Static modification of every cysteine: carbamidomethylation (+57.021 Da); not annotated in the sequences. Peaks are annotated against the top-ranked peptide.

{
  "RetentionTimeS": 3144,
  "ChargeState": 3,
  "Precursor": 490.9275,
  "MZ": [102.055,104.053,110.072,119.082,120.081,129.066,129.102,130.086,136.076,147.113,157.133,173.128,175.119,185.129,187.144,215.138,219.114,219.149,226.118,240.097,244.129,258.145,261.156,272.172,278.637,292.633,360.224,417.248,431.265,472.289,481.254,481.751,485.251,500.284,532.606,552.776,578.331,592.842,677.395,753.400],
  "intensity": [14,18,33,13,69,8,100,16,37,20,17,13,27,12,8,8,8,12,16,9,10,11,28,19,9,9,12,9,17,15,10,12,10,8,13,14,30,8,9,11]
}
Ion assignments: imm(E) 102.06, imm(H) 110.07, imm(F) 120.08, y1-H2O 129.10, y1-NH3 130.09, y1 147.11, y2-NH3 244.13, y2 261.16, y3 360.22, int(VFAV) 417.25, y4 431.27, prec-NH3(3+) 485.25, y5 578.33, y10(2+) 592.84, y6 677.40
Sequences that fit:
#1 NGDHKLEVFAVNK - 0.99
Theoretical neutral mass: 1469.7627 Da | Mass error: -1.4 ppm | Share of listed intensity explained: 53% | Backbone bonds with an ion: 7 of 12 | Protein match: Uncharacterized protein (NEMVEDRAFT_v1g236748, A7RYG0) | Location: 641-653 | Species: Nematostella vectensis | Residues the ladder does not order: N1-D3, H4-E7

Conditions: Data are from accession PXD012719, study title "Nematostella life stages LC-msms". This one is from Nematostella vectensis. The proteins underwent trypsin digestion. Instrument used: Q Exactive. Fragmentation used: HCD.